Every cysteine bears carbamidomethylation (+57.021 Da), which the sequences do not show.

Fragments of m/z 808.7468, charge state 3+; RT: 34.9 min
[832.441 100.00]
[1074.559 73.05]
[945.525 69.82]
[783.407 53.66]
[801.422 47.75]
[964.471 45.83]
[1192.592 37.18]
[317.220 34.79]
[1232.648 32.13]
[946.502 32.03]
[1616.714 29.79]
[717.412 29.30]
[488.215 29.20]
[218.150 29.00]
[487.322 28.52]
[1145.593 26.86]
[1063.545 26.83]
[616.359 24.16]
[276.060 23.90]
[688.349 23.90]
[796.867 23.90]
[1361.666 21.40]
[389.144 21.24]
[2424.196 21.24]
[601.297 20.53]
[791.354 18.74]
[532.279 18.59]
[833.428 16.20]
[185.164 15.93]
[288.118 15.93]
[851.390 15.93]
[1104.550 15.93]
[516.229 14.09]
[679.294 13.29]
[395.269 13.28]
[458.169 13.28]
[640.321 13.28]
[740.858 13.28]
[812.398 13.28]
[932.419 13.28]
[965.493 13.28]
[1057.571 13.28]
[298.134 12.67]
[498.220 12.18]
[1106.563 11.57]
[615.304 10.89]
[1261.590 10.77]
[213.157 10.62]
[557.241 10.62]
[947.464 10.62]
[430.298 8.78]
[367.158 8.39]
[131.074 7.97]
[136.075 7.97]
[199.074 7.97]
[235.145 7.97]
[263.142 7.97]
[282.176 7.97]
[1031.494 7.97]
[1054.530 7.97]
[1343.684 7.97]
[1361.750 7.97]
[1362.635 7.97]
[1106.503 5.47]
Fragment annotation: 218.150 (y2+), 317.220 (y3+), 430.298 (y4+), 487.322 (y5+), 616.359 (y6+), 717.412 (y7+), 832.441 (y8+), 945.525 (y9+), 1074.559 (y10+), 1145.593 (y11+), 1232.648 (y12+), 1361.666 (y13+), 812.398 (y15++), 213.157 (b2+), 488.215 (b4+), 601.297 (b5+), 801.422 (b7+), 964.471 (b8+), 1063.545 (b9+), 1192.592 (b10+), 1343.684 (y13-H2O+), 783.407 (b7-H2O+), 1261.590 (b11-H2O+), 185.164 (a2+), 2424.196 (precursor+), 288.118 (int. ESA), 389.144 (int. ICD), 136.075 (imm Y)
Candidates, best first:
- VICDISIYVESAEIDTEGLVAK (very strong)
Modified residues: only the fixed ones; Theoretical neutral mass: 2423.2142 Da; Error: +1.8 ppm; Observed mass: 2423.219 Da; Order not shown by the fragments: V1-I2, C3-D4, S6-I7, A21-K22

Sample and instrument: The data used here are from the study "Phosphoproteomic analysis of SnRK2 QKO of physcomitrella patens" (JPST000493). Phosphopeptide analysis by LC-MS/MS on a TripleTOF 5600; identification with Mascot and label-free quantification with Skyline. Experimental condition: organism: Physcomitrella patens. Peptides were generated by digestion with trypsin. Instrument for these spectra: TripleTOF 5600.